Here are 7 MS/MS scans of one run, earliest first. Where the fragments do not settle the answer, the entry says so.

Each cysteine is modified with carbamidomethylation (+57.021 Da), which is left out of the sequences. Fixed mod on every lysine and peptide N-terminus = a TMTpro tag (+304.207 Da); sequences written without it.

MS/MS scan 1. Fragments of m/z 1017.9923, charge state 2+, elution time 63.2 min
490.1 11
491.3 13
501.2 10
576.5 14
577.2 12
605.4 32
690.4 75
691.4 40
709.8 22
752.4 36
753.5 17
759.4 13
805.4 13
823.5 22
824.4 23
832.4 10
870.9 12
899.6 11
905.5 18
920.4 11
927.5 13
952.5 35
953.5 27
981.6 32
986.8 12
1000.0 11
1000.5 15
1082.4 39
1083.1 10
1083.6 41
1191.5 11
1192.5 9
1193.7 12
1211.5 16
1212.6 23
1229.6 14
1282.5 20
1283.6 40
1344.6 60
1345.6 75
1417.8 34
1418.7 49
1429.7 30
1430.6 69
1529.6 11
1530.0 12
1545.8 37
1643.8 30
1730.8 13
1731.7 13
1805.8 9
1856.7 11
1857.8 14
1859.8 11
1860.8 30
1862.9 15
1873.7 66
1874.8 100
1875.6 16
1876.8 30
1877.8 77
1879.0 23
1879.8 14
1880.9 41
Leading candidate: SNVFAEYNDAESVER isolated at M+1, 0.95
PTMs: only the fixed ones; Theoretical neutral mass: 2032.9663 Da; Species: Streptomyces formicae; Order not shown by the fragments: S1-V3, Y7-N8, A10-E11, S12-V13
Peak assignments:
490.1 11 y_4
491.3 13 unknown
501.2 10 unknown
576.5 14 unknown
577.2 12 unknown
605.4 32 b_3
690.4 75 y_6
691.4 40 y_6 13C
709.8 22 unknown
752.4 36 b_4
753.5 17 b_4 13C
759.4 13 unknown
805.4 13 y_7
823.5 22 b_5
824.4 23 unknown
832.4 10 unknown
870.9 12 unknown
899.6 11 unknown
905.5 18 unknown
920.4 11 unknown
927.5 13 unknown
952.5 35 b_6
953.5 27 b_6 13C
981.6 32 unknown
986.8 12 unknown
1000.0 11 unknown
1000.5 15 unknown
1082.4 39 y_9
1083.1 10 unknown
1083.6 41 unknown
1191.5 11 unknown
1192.5 9 unknown
1193.7 12 unknown
1211.5 16 y_10
1212.6 23 b_8-NH3
1229.6 14 b_8
1282.5 20 y_11
1283.6 40 unknown
1344.6 60 b_9
1345.6 75 unknown
1417.8 34 unknown
1418.7 49 unknown
1429.7 30 y_12
1430.6 69 unknown
1529.6 11 unknown
1530.0 12 unknown
1545.8 37 unknown
1643.8 30 unknown
1730.8 13 b_13
1731.7 13 b_13 13C
1805.8 9 unknown
1856.7 11 unknown
1857.8 14 unknown
1859.8 11 b_14
1860.8 30 unknown
1862.9 15 unknown
1873.7 66 unknown
1874.8 100 unknown
1875.6 16 unknown
1876.8 30 unknown
1877.8 77 unknown
1879.0 23 unknown
1879.8 14 unknown
1880.9 41 unknown

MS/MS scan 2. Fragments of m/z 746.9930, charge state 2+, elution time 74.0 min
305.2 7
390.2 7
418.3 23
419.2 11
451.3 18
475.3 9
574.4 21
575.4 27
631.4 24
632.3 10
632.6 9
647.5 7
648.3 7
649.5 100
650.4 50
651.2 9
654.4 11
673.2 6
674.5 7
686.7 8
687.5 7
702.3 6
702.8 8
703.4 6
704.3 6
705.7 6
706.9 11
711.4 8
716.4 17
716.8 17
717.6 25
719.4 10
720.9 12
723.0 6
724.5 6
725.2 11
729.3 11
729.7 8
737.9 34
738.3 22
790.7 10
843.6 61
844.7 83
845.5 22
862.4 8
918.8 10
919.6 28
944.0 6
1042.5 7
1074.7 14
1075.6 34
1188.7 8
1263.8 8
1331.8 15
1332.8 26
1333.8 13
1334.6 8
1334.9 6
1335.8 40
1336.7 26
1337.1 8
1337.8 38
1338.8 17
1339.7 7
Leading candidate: LGVGIVPTK isolated at M+1, 0.50; else LGVGLVPTK isolated at M+1, 0.50
Peak assignments for the first candidate:
305.2 7 unknown
390.2 7 a_1
418.3 23 b_1
419.2 11 unknown
451.3 18 y_1
475.3 9 b_2
574.4 21 b_3
575.4 27 unknown
631.4 24 b_4
632.3 10 b_4 13C
632.6 9 unknown
647.5 7 unknown
648.3 7 unknown
649.5 100 y_3
650.4 50 y_3 13C
651.2 9 unknown
654.4 11 unknown
673.2 6 unknown
674.5 7 unknown
686.7 8 unknown
687.5 7 unknown
702.3 6 unknown
702.8 8 unknown
703.4 6 unknown
704.3 6 unknown
705.7 6 unknown
706.9 11 unknown
711.4 8 unknown
716.4 17 unknown
716.8 17 unknown
717.6 25 unknown
719.4 10 unknown
720.9 12 unknown
723.0 6 unknown
724.5 6 unknown
725.2 11 unknown
729.3 11 unknown
729.7 8 unknown
737.9 34 precursor-H2O++
738.3 22 unknown
790.7 10 unknown
843.6 61 b_6
844.7 83 unknown
845.5 22 unknown
862.4 8 unknown
918.8 10 unknown
919.6 28 unknown
944.0 6 unknown
1042.5 7 unknown
1074.7 14 y_8
1075.6 34 unknown
1188.7 8 unknown
1263.8 8 unknown
1331.8 15 unknown
1332.8 26 unknown
1333.8 13 unknown
1334.6 8 unknown
1334.9 6 unknown
1335.8 40 unknown
1336.7 26 unknown
1337.1 8 unknown
1337.8 38 unknown
1338.8 17 unknown
1339.7 7 unknown

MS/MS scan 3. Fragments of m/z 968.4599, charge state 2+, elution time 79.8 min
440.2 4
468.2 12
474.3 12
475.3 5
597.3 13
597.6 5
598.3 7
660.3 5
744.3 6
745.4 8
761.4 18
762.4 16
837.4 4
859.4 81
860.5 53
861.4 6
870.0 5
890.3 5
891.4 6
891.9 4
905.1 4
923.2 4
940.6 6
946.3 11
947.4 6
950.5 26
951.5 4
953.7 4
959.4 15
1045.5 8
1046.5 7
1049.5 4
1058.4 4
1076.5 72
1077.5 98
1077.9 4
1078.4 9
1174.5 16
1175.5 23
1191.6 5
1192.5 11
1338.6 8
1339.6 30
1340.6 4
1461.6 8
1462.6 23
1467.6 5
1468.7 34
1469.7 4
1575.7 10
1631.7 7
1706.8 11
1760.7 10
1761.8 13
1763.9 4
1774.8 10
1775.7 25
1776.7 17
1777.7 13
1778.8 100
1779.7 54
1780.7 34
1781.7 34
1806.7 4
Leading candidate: YEFDWETGELGER isolated at M+1, 0.99
PTMs: only the fixed ones; Theoretical neutral mass: 1933.9019 Da; Species: Streptomyces formicae; Order not shown by the fragments: G8-E9, L10-G11
Peak assignments:
440.2 4 a_1
468.2 12 b_1
474.3 12 y_4
475.3 5 y_4 13C
597.3 13 b_2
597.6 5 unknown
598.3 7 unknown
660.3 5 y_6
744.3 6 unknown
745.4 8 unknown
761.4 18 y_7
762.4 16 unknown
837.4 4 unknown
859.4 81 b_4
860.5 53 b_4 13C
861.4 6 unknown
870.0 5 unknown
890.3 5 y_8
891.4 6 unknown
891.9 4 unknown
905.1 4 unknown
923.2 4 unknown
940.6 6 unknown
946.3 11 unknown
947.4 6 unknown
950.5 26 unknown
951.5 4 unknown
953.7 4 unknown
959.4 15 unknown
1045.5 8 b_5
1046.5 7 b_5 13C
1049.5 4 unknown
1058.4 4 y_9-H2O
1076.5 72 y_9
1077.5 98 unknown
1077.9 4 unknown
1078.4 9 unknown
1174.5 16 b_6
1175.5 23 unknown
1191.6 5 y_10
1192.5 11 unknown
1338.6 8 y_11
1339.6 30 unknown
1340.6 4 unknown
1461.6 8 b_9
1462.6 23 unknown
1467.6 5 y_12
1468.7 34 unknown
1469.7 4 unknown
1575.7 10 unknown
1631.7 7 b_11
1706.8 11 unknown
1760.7 10 b_12
1761.8 13 b_12 13C
1763.9 4 unknown
1774.8 10 unknown
1775.7 25 unknown
1776.7 17 unknown
1777.7 13 unknown
1778.8 100 unknown
1779.7 54 unknown
1780.7 34 unknown
1781.7 34 unknown
1806.7 4 unknown

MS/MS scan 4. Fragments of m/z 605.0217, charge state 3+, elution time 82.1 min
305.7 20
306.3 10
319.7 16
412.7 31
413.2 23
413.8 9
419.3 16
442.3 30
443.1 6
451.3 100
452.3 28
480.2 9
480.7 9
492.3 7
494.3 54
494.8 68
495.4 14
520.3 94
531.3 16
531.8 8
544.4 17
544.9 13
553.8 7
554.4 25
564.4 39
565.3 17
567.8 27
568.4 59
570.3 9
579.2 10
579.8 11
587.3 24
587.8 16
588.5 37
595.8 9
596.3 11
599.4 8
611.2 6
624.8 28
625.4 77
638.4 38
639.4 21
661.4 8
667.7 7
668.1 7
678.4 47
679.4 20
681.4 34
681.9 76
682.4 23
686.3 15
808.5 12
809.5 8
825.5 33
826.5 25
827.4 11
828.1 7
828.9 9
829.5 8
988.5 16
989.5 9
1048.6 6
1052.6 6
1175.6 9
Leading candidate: HPVWYFNLK isolated at M+1, 0.98
PTMs: only the fixed ones; Theoretical neutral mass: 1811.0380 Da; Order not shown by the fragments: P2-V3
Peak assignments:
305.7 20 unknown
306.3 10 unknown
319.7 16 b_3++
412.7 31 b_4++
413.2 23 unknown
413.8 9 unknown
419.3 16 unknown
442.3 30 b_1
443.1 6 b_1 13C
451.3 100 y_1
452.3 28 y_1 13C
480.2 9 unknown
480.7 9 unknown
492.3 7 unknown
494.3 54 b_5++
494.8 68 unknown
495.4 14 unknown
520.3 94 unknown
531.3 16 unknown
531.8 8 unknown
544.4 17 unknown
544.9 13 unknown
553.8 7 unknown
554.4 25 unknown
564.4 39 y_2
565.3 17 y_2 13C
567.8 27 b_6++
568.4 59 unknown
570.3 9 unknown
579.2 10 unknown
579.8 11 unknown
587.3 24 unknown
587.8 16 y_6++
588.5 37 unknown
595.8 9 unknown
596.3 11 unknown
599.4 8 unknown
611.2 6 unknown
624.8 28 b_7++
625.4 77 unknown
638.4 38 b_3
639.4 21 b_3 13C
661.4 8 y_3-NH3
667.7 7 unknown
668.1 7 unknown
678.4 47 y_3
679.4 20 y_3 13C
681.4 34 unknown
681.9 76 b_8++
682.4 23 unknown
686.3 15 y_8++
808.5 12 y_4-NH3
809.5 8 unknown
825.5 33 y_4
826.5 25 unknown
827.4 11 unknown
828.1 7 unknown
828.9 9 unknown
829.5 8 unknown
988.5 16 y_5
989.5 9 y_5 13C
1048.6 6 unknown
1052.6 6 unknown
1175.6 9 unknown

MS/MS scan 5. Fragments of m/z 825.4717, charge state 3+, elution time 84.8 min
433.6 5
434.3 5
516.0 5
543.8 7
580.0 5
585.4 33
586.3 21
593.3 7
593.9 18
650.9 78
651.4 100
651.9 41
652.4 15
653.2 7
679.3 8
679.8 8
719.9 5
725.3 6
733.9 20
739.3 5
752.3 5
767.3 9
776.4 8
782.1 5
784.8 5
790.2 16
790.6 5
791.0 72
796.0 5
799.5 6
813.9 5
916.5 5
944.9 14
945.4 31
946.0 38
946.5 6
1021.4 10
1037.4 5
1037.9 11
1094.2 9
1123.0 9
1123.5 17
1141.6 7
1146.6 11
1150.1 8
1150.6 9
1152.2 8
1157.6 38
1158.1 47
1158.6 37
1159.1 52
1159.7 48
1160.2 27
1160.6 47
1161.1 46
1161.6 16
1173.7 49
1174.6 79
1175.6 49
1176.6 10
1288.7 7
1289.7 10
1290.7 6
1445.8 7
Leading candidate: EKYGVDGPGYVDLALLR isolated at M+1, 0.99
PTMs: only the fixed ones; Theoretical neutral mass: 2472.3874 Da; Species: Streptomyces formicae; Order not shown by the fragments: K2-G4, P8-Y10, V11-D12, L13-L16
Peak assignments:
433.6 5 unknown
434.3 5 b_1
516.0 5 unknown
543.8 7 b_4++
580.0 5 unknown
585.4 33 y_5
586.3 21 unknown
593.3 7 b_5++
593.9 18 unknown
650.9 78 b_6++
651.4 100 unknown
651.9 41 unknown
652.4 15 unknown
653.2 7 unknown
679.3 8 b_7++
679.8 8 unknown
719.9 5 unknown
725.3 6 unknown
733.9 20 unknown
739.3 5 unknown
752.3 5 unknown
767.3 9 unknown
776.4 8 unknown
782.1 5 unknown
784.8 5 unknown
790.2 16 unknown
790.6 5 unknown
791.0 72 unknown
796.0 5 unknown
799.5 6 y_7
813.9 5 unknown
916.5 5 unknown
944.9 14 unknown
945.4 31 b_12++
946.0 38 unknown
946.5 6 unknown
1021.4 10 unknown
1037.4 5 unknown
1037.9 11 unknown
1094.2 9 unknown
1123.0 9 unknown
1123.5 17 unknown
1141.6 7 unknown
1146.6 11 unknown
1150.1 8 unknown
1150.6 9 b_16++
1152.2 8 unknown
1157.6 38 unknown
1158.1 47 unknown
1158.6 37 unknown
1159.1 52 unknown
1159.7 48 unknown
1160.2 27 unknown
1160.6 47 unknown
1161.1 46 unknown
1161.6 16 unknown
1173.7 49 y_11
1174.6 79 unknown
1175.6 49 unknown
1176.6 10 unknown
1288.7 7 y_12
1289.7 10 unknown
1290.7 6 unknown
1445.8 7 unknown

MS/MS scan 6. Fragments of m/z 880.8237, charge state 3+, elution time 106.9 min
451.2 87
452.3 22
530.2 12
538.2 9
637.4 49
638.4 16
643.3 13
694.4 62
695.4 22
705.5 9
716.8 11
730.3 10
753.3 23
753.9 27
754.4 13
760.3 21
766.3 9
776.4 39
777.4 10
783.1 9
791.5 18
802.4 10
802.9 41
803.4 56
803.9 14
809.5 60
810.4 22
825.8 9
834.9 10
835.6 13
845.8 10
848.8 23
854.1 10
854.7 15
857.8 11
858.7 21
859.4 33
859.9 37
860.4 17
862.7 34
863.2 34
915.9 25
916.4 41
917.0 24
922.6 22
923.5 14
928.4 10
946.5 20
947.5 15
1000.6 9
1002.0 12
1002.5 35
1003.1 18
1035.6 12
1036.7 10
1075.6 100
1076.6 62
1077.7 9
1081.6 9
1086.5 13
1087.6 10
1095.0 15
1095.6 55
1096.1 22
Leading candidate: DTLAAVAEPADFVLLDGWK isolated at M+1, 0.99
PTMs: only the fixed ones; Theoretical neutral mass: 2638.4503 Da; Species: Streptomyces formicae; Order not shown by the fragments: D1-A4, V6-A7, P9-F12
Peak assignments:
451.2 87 y_1
452.3 22 y_1 13C
530.2 12 unknown
538.2 9 unknown
637.4 49 y_2
638.4 16 y_2 13C
643.3 13 unknown
694.4 62 y_3
695.4 22 y_3 13C
705.5 9 b_4
716.8 11 unknown
730.3 10 unknown
753.3 23 b_12++
753.9 27 unknown
754.4 13 unknown
760.3 21 unknown
766.3 9 unknown
776.4 39 b_5
777.4 10 b_5 13C
783.1 9 y_11++
791.5 18 y_4-H2O
802.4 10 unknown
802.9 41 unknown
803.4 56 b_13++
803.9 14 unknown
809.5 60 y_4
810.4 22 y_4 13C
825.8 9 unknown
834.9 10 unknown
835.6 13 unknown
845.8 10 unknown
848.8 23 unknown
854.1 10 unknown
854.7 15 unknown
857.8 11 unknown
858.7 21 unknown
859.4 33 unknown
859.9 37 b_14++
860.4 17 unknown
862.7 34 unknown
863.2 34 unknown
915.9 25 unknown
916.4 41 b_15++
917.0 24 unknown
922.6 22 y_5
923.5 14 y_5 13C
928.4 10 unknown
946.5 20 b_7
947.5 15 b_7 13C
1000.6 9 unknown
1002.0 12 unknown
1002.5 35 b_17++
1003.1 18 unknown
1035.6 12 y_6
1036.7 10 unknown
1075.6 100 b_8
1076.6 62 b_8 13C
1077.7 9 unknown
1081.6 9 unknown
1086.5 13 unknown
1087.6 10 unknown
1095.0 15 b_18++
1095.6 55 unknown
1096.1 22 unknown

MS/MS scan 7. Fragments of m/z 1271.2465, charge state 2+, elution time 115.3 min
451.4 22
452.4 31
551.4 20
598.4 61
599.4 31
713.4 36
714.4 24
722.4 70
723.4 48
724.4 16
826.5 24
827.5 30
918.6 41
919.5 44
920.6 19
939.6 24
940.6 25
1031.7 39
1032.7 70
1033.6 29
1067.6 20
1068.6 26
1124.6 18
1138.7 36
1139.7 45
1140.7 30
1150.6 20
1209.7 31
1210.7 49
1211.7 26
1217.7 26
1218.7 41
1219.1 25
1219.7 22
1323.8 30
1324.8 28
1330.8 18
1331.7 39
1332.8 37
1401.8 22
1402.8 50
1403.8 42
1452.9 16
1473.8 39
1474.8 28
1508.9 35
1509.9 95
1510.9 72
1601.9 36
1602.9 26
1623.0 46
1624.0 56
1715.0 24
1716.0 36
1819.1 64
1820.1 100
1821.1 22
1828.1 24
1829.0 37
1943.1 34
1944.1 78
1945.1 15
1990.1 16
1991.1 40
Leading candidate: FVGNPVLGELAAQ(deam)LLDFK isolated at M+1, 0.90
PTMs: deamidation on Q13; Theoretical neutral mass: 2539.4547 Da; Species: Streptomyces formicae; Order not shown by the fragments: G3-N4, P5-V6
Peak assignments:
451.4 22 y_1
452.4 31 b_1
551.4 20 b_2
598.4 61 y_2
599.4 31 y_2 13C
713.4 36 y_3
714.4 24 unknown
722.4 70 b_4
723.4 48 unknown
724.4 16 unknown
826.5 24 y_4
827.5 30 unknown
918.6 41 b_6
919.5 44 unknown
920.6 19 unknown
939.6 24 y_5
940.6 25 unknown
1031.7 39 b_7
1032.7 70 unknown
1033.6 29 unknown
1067.6 20 unknown
1068.6 26 y_6
1124.6 18 unknown
1138.7 36 unknown
1139.7 45 y_7
1140.7 30 y_7 13C
1150.6 20 unknown
1209.7 31 unknown
1210.7 49 y_8
1211.7 26 y_8 13C
1217.7 26 b_9
1218.7 41 unknown
1219.1 25 unknown
1219.7 22 unknown
1323.8 30 y_9
1324.8 28 y_9 13C
1330.8 18 b_10
1331.7 39 unknown
1332.8 37 unknown
1401.8 22 b_11
1402.8 50 unknown
1403.8 42 unknown
1452.9 16 y_10
1473.8 39 unknown
1474.8 28 unknown
1508.9 35 unknown
1509.9 95 y_11
1510.9 72 y_11 13C
1601.9 36 b_13
1602.9 26 b_13 13C
1623.0 46 y_12
1624.0 56 y_12 13C
1715.0 24 b_14
1716.0 36 unknown
1819.1 64 y_14
1820.1 100 unknown
1821.1 22 unknown
1828.1 24 b_15
1829.0 37 unknown
1943.1 34 b_16
1944.1 78 unknown
1945.1 15 unknown
1990.1 16 y_16
1991.1 40 unknown

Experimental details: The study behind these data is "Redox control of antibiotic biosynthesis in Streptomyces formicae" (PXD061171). Organism: Streptomyces formicae. Conditions of this sample: material: whole-cell biomass; medium: SFM agar; time: 5 days growth. The proteins had been digested by trypsin. How were the spectra acquired? On Orbitrap Eclipse, using CID. Low-resolution MS/MS; allow 0.5 m/z on fragment masses.